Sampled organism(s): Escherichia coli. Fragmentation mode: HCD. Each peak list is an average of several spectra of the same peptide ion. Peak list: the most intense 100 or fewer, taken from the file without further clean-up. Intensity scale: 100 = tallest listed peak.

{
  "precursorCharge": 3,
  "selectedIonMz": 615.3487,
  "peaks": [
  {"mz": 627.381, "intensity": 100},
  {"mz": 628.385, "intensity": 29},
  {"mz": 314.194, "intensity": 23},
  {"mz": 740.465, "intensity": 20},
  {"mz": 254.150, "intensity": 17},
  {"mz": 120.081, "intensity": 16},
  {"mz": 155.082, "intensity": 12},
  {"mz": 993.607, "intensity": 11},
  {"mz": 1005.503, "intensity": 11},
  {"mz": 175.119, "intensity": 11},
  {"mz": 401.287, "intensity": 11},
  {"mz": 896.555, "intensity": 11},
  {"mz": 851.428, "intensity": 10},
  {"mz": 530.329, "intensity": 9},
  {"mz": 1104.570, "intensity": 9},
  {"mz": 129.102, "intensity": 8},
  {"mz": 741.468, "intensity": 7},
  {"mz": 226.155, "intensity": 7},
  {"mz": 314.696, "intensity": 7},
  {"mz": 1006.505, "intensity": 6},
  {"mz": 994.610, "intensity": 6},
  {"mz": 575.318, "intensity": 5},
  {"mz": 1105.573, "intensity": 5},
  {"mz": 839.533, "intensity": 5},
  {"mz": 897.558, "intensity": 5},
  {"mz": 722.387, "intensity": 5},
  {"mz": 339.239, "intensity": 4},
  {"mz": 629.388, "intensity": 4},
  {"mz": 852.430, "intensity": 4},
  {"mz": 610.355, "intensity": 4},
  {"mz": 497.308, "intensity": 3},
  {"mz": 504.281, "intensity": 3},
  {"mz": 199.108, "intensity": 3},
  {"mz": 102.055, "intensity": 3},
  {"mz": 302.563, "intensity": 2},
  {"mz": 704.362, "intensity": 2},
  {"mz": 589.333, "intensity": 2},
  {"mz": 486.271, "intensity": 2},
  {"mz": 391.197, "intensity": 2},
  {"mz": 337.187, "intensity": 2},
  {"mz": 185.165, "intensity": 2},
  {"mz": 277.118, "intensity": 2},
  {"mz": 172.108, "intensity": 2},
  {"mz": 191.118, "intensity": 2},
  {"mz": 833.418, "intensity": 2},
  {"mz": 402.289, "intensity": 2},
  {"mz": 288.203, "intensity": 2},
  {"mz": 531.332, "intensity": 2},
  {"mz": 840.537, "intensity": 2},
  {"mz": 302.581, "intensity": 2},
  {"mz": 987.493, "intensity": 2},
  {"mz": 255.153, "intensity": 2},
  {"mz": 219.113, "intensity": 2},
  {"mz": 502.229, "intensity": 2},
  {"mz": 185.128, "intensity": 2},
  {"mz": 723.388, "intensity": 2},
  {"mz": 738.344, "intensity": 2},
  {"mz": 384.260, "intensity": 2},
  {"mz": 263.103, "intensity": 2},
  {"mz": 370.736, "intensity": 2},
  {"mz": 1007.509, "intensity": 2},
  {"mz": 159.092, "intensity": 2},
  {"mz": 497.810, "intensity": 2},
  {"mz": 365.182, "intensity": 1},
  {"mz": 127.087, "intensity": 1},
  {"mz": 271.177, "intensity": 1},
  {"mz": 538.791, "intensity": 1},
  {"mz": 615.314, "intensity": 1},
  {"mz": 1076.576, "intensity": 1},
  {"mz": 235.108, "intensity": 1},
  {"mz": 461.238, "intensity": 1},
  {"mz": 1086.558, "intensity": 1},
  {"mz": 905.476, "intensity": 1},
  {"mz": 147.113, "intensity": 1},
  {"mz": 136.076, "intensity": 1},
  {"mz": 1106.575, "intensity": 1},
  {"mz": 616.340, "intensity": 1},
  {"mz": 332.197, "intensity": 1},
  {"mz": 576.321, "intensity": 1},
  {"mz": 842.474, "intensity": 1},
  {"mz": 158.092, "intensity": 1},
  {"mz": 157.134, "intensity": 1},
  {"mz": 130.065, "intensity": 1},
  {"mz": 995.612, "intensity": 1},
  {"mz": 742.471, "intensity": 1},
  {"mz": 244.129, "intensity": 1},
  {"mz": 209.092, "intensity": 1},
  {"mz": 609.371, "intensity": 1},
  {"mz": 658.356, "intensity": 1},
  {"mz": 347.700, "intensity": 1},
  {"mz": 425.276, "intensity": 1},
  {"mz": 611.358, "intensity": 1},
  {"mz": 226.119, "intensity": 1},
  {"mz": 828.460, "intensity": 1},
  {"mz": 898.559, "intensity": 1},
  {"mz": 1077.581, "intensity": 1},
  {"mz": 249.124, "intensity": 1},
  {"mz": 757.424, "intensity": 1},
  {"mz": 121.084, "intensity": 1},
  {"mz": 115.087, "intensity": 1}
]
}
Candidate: FDKLAFEPGVIPELLR [99%]
Modifications: none; Chemical formula: C88H138N20O23; Calculated mass: 1843.0244 Da; Order taken from the database: F1-D2
Labelled peaks: y5 627.381, y5 13C 628.385, y5++ 314.194, y6 740.465, int PGV 254.150, imm. F 120.081, int PG 155.082, y9 993.607, b9 1005.503, y1 175.119, y3 401.287, y8 896.555, b7 851.428, y4 530.329, b10 1104.570, y6 13C 741.468, y5++ 13C 314.696, b9 13C 1006.505, y9 13C 994.610, b5 575.318, b10 13C 1105.573, y7 839.533, y8 13C 897.558, b6 722.387, y5 13C2 629.388, b7 13C 852.430, y5-NH3 610.355, y9++ 497.308, b4 504.281, imm. E 102.055, b4-H2O 486.271, b3 391.197, int FE 277.118, int AF-CO 191.118, b7-H2O 833.418, y3 13C 402.289, y2 288.203, y4 13C 531.332, y7 13C 840.537, b9-H2O 987.493, int PGV 13C 255.153, int AF 219.113, int LA 185.128, b6 13C 723.388, y3-NH3 384.260, b2 263.103, y6++ 370.736, b9 13C2 1007.509, y9++ 13C 497.810, int PG-CO 127.087, y2-NH3 271.177, a10 1076.576, a2 235.108, int LAFE 461.238, b10-H2O 1086.558, b10 13C2 1106.575, int LAF 332.197, b5 13C 576.321, y1-NH3 158.092, int LA-CO 157.134, y9 13C2 995.612, y6 13C2 742.471, b4-NH3++ 244.129, y5-H2O 609.371, y5-NH3 13C 611.358, y8 13C2 898.559, a10 13C 1077.581, int FE-CO 249.124, imm. F 13C 121.084